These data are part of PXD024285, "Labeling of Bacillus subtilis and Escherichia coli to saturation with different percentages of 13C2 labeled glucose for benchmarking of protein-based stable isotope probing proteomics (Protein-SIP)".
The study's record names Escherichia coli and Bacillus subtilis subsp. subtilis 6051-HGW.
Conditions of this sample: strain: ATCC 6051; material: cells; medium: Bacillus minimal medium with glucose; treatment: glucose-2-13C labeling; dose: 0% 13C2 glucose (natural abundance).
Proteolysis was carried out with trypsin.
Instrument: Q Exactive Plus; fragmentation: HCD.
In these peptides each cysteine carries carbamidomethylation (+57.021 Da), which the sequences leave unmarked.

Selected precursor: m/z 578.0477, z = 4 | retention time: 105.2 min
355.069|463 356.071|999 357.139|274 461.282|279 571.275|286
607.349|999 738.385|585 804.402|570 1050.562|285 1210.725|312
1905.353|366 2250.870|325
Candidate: TDGTTILGADDKAGLAAMFEAIK
Probability correct: 60%
Next best: other (40%)
Observed mass: 2308.162 Da
Assigned peaks: y(5) 607.35, y(6) +M 738.39, y(10) 1050.56, y(16)++ 804.40, b(4)-H2O 357.14, b(6)-H2O 571.28